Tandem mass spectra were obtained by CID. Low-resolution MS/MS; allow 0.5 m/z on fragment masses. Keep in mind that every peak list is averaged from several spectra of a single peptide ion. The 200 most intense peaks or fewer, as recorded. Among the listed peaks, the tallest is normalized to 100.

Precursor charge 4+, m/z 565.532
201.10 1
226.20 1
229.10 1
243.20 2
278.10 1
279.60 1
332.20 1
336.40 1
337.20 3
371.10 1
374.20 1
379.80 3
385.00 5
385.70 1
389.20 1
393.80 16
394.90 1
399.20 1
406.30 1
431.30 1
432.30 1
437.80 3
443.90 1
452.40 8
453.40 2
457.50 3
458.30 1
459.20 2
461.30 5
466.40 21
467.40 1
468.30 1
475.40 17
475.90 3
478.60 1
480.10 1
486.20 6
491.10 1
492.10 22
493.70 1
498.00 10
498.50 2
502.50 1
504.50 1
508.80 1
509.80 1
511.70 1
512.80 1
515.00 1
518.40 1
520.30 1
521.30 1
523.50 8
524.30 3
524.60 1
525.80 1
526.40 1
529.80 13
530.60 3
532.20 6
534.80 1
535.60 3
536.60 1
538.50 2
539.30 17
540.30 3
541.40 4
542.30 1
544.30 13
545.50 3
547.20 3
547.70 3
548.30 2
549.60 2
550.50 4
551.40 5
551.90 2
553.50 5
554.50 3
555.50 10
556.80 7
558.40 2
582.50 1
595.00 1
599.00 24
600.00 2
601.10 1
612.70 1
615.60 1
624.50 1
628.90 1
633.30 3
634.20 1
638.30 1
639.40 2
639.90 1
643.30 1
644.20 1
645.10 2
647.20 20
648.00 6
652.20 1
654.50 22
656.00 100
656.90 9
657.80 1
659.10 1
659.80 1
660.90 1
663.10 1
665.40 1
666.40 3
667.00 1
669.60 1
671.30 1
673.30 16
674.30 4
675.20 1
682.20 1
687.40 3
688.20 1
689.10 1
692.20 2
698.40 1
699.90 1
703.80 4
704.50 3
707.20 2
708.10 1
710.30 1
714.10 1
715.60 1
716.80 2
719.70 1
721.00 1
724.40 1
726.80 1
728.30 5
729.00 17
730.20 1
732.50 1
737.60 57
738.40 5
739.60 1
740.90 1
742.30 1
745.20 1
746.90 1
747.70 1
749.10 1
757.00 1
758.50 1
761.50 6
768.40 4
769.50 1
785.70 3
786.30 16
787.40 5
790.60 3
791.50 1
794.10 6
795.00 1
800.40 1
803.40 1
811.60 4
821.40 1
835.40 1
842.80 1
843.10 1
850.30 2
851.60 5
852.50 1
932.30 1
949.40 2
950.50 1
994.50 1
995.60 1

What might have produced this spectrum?
NKSEVDLYNSDPLIC(+57.02)HAGVK (confidence 0.99)

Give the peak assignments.
393.80 → b7(2+) or y11-H2O(3+)
475.40 → b8(2+)
492.10 → y13(3+)
498.00 → y9(2+)
529.80 → y14(3+)
555.50 → y10(2+)
558.40 → b5
599.00 → y11(2+)
633.30 → b11(2+)
656.00 → y12(2+)
737.60 → y13(2+)
768.40 → b7-H2O
769.50 → b7-H2O 13C
786.30 → b7
787.40 → b7 13C
794.10 → y14(2+)
851.60 → y15(2+)

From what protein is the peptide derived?
Monoglyceride lipase (Mgll, Q8R431), residues 187 to 206.

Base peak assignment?
m/z 656.00 = y12(2+); the last 12 residues (NSDPLICHAGVK), charge 2+.

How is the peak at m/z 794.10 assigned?
At m/z 794.10 the ion is y14(2+), which denotes the last 14 residues (LYNSDPLICHAGVK), charge 2+.